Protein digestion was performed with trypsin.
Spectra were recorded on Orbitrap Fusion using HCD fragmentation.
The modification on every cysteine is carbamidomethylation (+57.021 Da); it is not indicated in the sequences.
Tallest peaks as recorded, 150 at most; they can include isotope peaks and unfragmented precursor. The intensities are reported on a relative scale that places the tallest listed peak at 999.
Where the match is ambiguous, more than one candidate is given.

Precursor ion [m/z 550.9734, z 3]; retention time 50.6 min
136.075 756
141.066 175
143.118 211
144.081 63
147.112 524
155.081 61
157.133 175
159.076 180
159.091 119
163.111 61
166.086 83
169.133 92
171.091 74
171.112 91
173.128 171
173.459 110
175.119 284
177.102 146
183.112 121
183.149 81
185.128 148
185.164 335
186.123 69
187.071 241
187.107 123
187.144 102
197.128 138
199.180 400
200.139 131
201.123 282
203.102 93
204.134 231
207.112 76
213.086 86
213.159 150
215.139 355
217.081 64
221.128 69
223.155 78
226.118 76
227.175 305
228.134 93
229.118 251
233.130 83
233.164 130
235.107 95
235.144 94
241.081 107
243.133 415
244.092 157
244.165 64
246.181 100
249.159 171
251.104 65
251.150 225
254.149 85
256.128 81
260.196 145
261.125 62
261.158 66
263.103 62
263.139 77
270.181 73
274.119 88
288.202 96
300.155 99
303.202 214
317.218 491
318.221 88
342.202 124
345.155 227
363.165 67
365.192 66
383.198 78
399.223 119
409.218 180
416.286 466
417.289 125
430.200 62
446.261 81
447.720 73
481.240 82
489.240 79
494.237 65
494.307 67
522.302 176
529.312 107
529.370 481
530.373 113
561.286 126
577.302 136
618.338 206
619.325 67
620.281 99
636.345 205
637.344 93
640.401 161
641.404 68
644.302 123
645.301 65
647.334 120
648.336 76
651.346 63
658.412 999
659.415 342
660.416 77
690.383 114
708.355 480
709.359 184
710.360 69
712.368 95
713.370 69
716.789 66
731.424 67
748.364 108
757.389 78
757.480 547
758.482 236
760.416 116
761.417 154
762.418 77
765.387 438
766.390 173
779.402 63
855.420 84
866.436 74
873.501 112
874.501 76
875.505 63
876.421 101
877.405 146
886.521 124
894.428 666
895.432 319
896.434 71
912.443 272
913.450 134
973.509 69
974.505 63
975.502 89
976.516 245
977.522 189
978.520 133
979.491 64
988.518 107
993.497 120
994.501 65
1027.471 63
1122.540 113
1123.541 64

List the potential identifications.
1. GTLHINEEVEIVGIK: secure

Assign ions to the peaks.
y1+ 147.112
y2+ 260.196
y3+ 317.218
y4+ 416.286
y5+ 529.370
y6+ 658.412
y7+ 757.480
y8+ 886.521
y12++ 690.383
b2+ 159.076
b4+ 409.218
b5+ 522.302
b6+ 636.345
b7+ 765.387
b7++ 383.198
b8+ 894.428
b8++ 447.720
b9+ 993.497
b10+ 1122.540
y6-H2O+ 640.401
b2-H2O+ 141.066
b3-H2O+ 254.149
b6-H2O+ 618.338
b7-NH3+ 748.364
b8-H2O+ 876.421
b8-NH3+ 877.405
a3+ 244.165
a5+ 494.307
a8+ 866.436
IVG internal 270.181
VEI internal 342.202
HIN internal 365.192
EIVG internal 399.223
HINE internal 494.237
y3+ iso1 318.221
y4+ iso1 417.289
y5+ iso1 530.373
b6+ iso1 637.344
y6-H2O+ iso1 641.404
y6+ iso1 659.415
y6+ iso2 660.416
y7+ iso1 758.482
b7+ iso1 766.390
b8+ iso1 895.432
b8+ iso2 896.434
b9+ iso1 994.501
b10+ iso1 1123.541

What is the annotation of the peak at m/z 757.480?
m/z 757.480: y7+, the last 7 residues (VEIVGIK), charge 1+.

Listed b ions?
b2, b4, b5, b6, b7, b8, b9 and b10.

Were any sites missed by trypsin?
Missed sites: 0.

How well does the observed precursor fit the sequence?
Theoretical m/z = 550.9736, thus error = -0.3 ppm.